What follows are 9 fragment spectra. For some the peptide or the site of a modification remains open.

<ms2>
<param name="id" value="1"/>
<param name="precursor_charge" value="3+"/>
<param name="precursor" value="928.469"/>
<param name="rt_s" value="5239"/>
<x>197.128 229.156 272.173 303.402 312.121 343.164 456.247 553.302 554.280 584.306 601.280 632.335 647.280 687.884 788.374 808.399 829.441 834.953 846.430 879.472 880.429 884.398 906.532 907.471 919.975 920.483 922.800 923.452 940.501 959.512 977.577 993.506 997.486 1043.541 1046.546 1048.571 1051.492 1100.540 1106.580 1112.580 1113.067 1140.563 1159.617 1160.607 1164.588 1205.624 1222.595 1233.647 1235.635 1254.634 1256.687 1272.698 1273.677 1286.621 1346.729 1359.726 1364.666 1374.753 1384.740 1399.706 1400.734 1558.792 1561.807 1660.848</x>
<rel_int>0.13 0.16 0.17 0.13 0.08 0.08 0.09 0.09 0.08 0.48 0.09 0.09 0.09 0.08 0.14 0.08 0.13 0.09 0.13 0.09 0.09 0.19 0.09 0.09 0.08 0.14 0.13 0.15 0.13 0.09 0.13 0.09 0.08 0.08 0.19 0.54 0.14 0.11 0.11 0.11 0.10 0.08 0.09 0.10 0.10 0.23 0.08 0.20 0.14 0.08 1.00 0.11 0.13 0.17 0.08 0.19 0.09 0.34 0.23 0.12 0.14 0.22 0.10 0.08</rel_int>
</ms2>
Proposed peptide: QFHFTGWPDHGVPYHATGLLSFIR
Certainty: strong, 90%
Formula: C133H183N35O32 | Bond coverage: 6 of 23 | Residues whose order the peaks leave open: Q1-F2, H3-F4, T5-W7, P8-V12, P13-H15, T17-R24
What each peak is: 1374.753 [y12], 940.501 [y17++], 922.800 [p-NH3+++], 977.577 [y9], 1112.580 [y20++], 906.532 [y8], 647.280 [b11-NH3++], 1254.634 [y22++], 687.884 [y12++]

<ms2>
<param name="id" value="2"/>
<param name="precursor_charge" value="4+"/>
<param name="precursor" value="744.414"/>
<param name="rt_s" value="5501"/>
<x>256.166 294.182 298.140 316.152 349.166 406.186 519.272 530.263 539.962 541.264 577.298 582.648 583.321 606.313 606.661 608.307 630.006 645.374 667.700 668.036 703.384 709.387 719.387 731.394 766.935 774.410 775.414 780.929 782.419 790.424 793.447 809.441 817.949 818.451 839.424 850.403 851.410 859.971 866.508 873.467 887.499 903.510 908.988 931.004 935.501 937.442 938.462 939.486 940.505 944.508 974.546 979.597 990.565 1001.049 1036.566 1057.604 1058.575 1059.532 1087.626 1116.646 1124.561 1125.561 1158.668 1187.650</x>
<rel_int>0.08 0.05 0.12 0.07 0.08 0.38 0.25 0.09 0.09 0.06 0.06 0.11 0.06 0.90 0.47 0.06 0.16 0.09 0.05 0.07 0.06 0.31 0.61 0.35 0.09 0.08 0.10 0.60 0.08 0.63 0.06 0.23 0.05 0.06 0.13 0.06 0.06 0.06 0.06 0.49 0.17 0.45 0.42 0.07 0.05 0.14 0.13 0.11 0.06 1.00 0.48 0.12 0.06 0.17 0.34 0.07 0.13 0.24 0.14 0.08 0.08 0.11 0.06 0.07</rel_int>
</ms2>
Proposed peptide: VRPGETLLIHSGSGGVGQAAIAIALSLGC[+71.0371]R
Certainty: very strong, 99%
Formula: C128H220N40O39S | Bond coverage: 16 of 29 | Residues whose order the peaks leave open: V1-L8, S11-G15, L25-S26, C29-R30
What each peak is: 944.508 [b20++], 790.424 [y7], 719.387 [y6], 780.929 [b16++], 873.467 [b18++], 974.546 [y9], 903.510 [y8], 908.988 [b19++], 406.186 [y3], 731.394 [b15++], 1036.566 [b22++], 519.272 [y4], 809.441 [b17++], 1001.049 [b21++], 630.006 [b20+++], 1087.626 [y10], 979.597 [b9], 582.648 [b18+++], 539.962 [b17+++], 349.166 [y2], 1116.646 [b10], 256.166 [int AAI], 668.036 [b21+++ M+1], 1158.668 [y11], 866.508 [b8], 667.700 [b21+++], 935.501 [b20-H2O++]

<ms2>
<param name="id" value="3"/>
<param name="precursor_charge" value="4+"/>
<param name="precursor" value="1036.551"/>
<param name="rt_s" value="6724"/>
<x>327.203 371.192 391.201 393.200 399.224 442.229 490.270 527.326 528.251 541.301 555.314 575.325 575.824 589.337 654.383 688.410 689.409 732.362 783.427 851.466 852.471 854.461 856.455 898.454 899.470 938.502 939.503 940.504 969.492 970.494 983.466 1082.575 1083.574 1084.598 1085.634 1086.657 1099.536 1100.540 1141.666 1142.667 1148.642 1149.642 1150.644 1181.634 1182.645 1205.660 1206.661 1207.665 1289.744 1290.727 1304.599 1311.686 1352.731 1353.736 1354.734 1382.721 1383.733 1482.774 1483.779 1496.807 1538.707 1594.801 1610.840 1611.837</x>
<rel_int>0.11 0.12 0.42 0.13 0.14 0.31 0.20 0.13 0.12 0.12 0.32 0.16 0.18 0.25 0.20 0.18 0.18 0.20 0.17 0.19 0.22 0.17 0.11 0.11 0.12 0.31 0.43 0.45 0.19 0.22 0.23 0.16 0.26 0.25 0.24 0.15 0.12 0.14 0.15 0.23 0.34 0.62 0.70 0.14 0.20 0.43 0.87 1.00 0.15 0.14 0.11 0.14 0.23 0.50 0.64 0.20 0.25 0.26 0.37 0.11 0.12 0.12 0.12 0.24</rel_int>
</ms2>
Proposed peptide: VSLADPAALGFIISPWSLLLLPSGSVSFTDENISNQDLR
Certainty: weak, 60%
Also possible: anything else (weak, 40%)
What each peak is: 983.466 [y18++], 732.362 [y6], 1538.707 [y13], 1304.599 [y11]

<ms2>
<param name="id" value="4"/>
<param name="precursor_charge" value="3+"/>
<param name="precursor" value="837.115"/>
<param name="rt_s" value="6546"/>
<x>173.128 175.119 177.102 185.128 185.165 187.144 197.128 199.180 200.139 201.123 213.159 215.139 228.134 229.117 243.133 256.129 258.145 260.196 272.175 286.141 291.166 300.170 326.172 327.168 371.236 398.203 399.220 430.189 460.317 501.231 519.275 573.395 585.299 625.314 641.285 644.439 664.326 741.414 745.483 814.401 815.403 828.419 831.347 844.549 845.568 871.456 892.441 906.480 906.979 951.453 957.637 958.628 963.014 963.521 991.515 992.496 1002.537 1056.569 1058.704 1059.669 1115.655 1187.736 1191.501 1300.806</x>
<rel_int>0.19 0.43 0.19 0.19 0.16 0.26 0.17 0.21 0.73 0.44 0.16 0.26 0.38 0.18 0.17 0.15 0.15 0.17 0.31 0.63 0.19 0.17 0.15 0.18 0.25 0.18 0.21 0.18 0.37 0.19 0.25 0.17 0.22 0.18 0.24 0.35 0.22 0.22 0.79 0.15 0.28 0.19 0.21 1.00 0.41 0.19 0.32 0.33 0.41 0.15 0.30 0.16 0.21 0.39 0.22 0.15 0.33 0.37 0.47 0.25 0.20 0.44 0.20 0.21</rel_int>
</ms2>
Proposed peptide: GDILWIAMAGTHQIWALLLDSGK
Certainty: strong, 90%
Formula: C116H181N29O31S | Bond coverage: 8 of 22 | Residues whose order the peaks leave open: G1-I3, A7-G10, T11-Q13, I14-L18, L19-D20, S21-K23
What each peak is: 286.141 [b3], 906.979 [y17++ M+1], 963.521 [y18++ M+1], 906.480 [y17++], 519.275 [y5], 741.414 [y13++], 585.299 [b5], 963.014 [y18++], 399.220 [b4], 1115.655 [y10], 291.166 [y3], 258.145 [a3]

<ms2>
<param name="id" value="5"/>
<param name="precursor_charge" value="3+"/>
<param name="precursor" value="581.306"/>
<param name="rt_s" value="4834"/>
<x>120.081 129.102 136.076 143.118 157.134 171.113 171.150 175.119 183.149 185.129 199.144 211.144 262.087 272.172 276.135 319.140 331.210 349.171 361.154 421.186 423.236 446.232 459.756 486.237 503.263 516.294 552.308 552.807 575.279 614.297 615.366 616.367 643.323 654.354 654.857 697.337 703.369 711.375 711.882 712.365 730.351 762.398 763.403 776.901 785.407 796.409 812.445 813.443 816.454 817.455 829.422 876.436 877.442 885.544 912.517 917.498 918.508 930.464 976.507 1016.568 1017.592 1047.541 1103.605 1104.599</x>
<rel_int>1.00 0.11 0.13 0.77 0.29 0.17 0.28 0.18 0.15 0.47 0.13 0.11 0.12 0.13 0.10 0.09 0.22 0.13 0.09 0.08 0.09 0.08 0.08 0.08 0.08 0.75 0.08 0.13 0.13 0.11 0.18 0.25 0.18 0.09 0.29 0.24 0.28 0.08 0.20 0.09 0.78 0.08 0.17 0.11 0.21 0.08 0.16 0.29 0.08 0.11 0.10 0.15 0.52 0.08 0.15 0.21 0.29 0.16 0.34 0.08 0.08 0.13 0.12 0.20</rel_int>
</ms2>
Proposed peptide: VVPLGSMQTVSGYTFR
Certainty: strong, 90%
Formula: C78H124N20O23S | Bond coverage: 7 of 15 | Residues whose order the peaks leave open: P3-Q8, G12-Y13, T14-F15
What each peak is: 120.081 [imm. F], 730.351 [y6], 171.150 [a2], 643.323 [y5], 175.119 [y1], 930.464 [y8], 136.076 [imm. Y], 199.144 [b2], 614.297 [int PLGSMQ], 829.422 [y7], 423.236 [y3], 361.154 [int MQT], 486.237 [int PLGSM]

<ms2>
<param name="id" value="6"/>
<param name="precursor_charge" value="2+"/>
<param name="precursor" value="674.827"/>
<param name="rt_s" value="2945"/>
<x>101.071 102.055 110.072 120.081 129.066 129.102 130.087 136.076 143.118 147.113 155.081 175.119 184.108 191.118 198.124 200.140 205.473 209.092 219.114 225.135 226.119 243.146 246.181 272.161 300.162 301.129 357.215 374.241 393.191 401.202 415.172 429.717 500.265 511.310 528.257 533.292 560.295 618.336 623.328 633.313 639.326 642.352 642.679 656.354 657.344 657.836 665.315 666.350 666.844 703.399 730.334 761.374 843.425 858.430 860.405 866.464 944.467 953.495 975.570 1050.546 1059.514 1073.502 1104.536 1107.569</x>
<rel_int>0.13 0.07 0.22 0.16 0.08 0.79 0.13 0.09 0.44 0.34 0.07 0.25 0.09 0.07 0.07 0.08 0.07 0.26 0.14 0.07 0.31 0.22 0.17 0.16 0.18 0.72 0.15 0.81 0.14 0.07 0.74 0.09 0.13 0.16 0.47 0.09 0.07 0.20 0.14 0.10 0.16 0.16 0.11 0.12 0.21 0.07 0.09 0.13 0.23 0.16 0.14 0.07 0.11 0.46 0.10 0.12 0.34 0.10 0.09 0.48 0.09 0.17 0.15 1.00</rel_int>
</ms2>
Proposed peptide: FAASNPC[+71.0371]GNIQR
Certainty: strong, 90%
Formula: C56H89N19O18S | Bond coverage: 5 of 11 | Residues whose order the peaks leave open: F1-A2, S4-N5, C7-Q11
What each peak is: 858.430 [y7], 175.119 [y1], 120.081 [imm. F], 219.114 [b2], 101.071 [imm. Q], 429.717 [y7++], 1059.514 [y9], 191.118 [a2], 761.374 [y6]

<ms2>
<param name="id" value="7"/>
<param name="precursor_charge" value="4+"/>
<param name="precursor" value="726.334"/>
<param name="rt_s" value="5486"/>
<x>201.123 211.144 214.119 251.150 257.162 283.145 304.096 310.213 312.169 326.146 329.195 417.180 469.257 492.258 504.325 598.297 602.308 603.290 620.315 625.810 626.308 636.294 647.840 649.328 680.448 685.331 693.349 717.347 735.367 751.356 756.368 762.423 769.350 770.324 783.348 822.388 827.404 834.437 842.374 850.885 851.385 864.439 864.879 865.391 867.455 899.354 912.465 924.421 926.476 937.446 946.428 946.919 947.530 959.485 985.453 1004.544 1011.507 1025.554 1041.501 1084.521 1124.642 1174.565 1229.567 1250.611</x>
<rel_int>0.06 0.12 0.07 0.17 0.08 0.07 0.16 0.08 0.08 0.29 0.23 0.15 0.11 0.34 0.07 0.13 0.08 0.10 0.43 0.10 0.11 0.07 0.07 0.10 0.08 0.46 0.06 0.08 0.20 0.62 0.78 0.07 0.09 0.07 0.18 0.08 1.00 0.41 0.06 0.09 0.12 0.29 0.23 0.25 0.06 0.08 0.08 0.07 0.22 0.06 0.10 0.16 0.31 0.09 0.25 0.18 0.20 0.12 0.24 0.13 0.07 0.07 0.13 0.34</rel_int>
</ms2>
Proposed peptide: IHC[+71.0371]ETDEKDFYLYYFLMQYPGR
Certainty: very strong, 99%
Formula: C135H188N30O38S2 | Bond coverage: 11 of 21 | Residues whose order the peaks leave open: I1-H2, C3-D6, K8-L12, P20-R22
What each peak is: 751.356 [y6], 620.315 [y5], 492.258 [y4], 864.439 [y7], 329.195 [y3], 864.879 [b13++], 1011.507 [y8], 783.348 [b12++], 251.150 [b2], 603.290 [y5-NH3], 946.428 [b14++], 899.354 [b7], 717.347 [y11-NH3++], 312.169 [y3-NH3], 770.324 [b6], 1174.565 [y9]

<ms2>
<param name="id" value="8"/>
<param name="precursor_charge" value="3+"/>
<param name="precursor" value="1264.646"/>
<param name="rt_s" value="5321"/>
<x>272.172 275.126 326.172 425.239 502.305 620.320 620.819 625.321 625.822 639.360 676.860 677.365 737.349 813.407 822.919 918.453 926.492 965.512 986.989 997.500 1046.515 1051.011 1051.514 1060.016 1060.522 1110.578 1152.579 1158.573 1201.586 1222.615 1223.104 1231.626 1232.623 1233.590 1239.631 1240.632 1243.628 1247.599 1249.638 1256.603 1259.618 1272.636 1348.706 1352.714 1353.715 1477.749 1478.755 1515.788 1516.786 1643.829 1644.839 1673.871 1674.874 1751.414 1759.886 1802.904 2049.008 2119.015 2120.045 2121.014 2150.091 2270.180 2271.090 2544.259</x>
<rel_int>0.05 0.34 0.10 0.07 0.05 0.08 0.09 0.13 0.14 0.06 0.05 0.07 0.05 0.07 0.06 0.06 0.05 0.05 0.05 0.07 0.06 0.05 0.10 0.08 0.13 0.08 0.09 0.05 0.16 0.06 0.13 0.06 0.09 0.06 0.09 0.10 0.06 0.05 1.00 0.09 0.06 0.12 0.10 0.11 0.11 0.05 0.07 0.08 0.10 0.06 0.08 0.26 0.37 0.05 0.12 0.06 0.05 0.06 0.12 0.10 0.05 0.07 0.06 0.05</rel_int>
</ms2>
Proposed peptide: HHPLHDFILELYQTGSTEPVEVPPELC[+71.0371]HGIQGK
Certainty: strong, 90%
Formula: C171H259N45O51S | Bond coverage: 18 of 32 | Residues whose order the peaks leave open: P3-D6, F7-I8, T14-T17, P19-V20, P24-E25, G29-K33
What each peak is: 1249.638 [y11], 1674.874 [y15 M+1], 275.126 [b2], 1673.871 [y15], 625.822 [y11++ M+1], 625.321 [y11++], 1060.522 [b18++ M+1], 1353.715 [b11 M+1], 1352.714 [b11], 326.172 [int EPV], 1348.706 [y12], 1240.632 [b10 M+1], 1516.786 [b12 M+1], 1051.514 [b18-NH3++], 1152.579 [y10], 1232.623 [y11-NH3], 1239.631 [b10], 620.819 [b10++ M+1], 1060.016 [b18++], 1644.839 [b13 M+1], 1110.578 [b9], 1515.788 [b12], 620.320 [b10++], 1478.755 [y13 M+1], 425.239 [int PVEV], 997.500 [b8], 813.407 [y7], 677.365 [b11++ M+1], 1643.829 [b13], 2119.015 [b18], 1231.626 [y11-H2O], 1222.615 [b21++], 1802.904 [y16], 639.360 [y6], 1477.749 [y13], 502.305 [y5], 676.860 [b11++], 926.492 [y8], 1051.011 [b18-H2O++], 737.349 [b6], 986.989 [b17-NH3++]

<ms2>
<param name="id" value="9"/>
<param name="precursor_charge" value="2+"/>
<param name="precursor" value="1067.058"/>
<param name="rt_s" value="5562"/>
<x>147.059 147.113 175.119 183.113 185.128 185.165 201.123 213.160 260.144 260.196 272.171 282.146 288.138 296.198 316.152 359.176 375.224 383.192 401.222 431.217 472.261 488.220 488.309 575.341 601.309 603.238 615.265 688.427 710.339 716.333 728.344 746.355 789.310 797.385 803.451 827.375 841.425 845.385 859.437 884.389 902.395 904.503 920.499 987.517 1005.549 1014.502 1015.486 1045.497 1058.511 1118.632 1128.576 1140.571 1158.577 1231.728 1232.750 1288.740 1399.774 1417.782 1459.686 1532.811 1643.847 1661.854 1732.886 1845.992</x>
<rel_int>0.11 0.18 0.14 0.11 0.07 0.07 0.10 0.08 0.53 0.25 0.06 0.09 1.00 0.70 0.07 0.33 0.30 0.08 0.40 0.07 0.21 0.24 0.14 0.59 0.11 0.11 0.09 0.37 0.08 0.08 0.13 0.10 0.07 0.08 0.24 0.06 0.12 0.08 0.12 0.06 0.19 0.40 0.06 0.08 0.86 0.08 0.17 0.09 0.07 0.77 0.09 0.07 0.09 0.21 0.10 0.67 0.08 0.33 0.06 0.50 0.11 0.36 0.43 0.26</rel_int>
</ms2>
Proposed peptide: IC[+71.0371]LAEDEGLLTTDISIDLK
Certainty: very strong, 99%
Formula: C92H157N21O34S | Bond coverage: 17 of 18 | Residues whose order the peaks leave open: I1-C2
What each peak is: 288.138 [b2], 1005.549 [y9], 1118.632 [y10], 1288.740 [y12], 575.341 [y5], 260.144 [a2], 1532.811 [y14], 1732.886 [y16], 904.503 [y8], 401.222 [b3], 688.427 [y6], 1661.854 [y15], 1417.782 [y13], 359.176 [int C[+71.0371]LA], 375.224 [y3], 1845.992 [y17], 260.196 [y2], 803.451 [y7], 488.220 [int C[+71.0371]LAE], 1231.728 [y11], 472.261 [b4], 902.395 [b8], 147.113 [y1], 1015.486 [b9], 488.309 [y4], 601.309 [b5], 1643.847 [y15-H2O], 183.113 [int IS-H2O], 201.123 [int IS], 1128.576 [b10], 716.333 [b6], 1399.774 [y13-H2O], 845.385 [b7], 431.217 [int LTTD], 316.152 [int DIS], 185.128 [int LA], 884.389 [b8-H2O], 827.375 [b7-H2O]

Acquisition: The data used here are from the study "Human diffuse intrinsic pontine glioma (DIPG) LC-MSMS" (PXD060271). Biological source: Homo sapiens. Proteins were proteolysed with trypsin. Spectra were acquired by HCD fragmentation; the instrument was Q Exactive HF.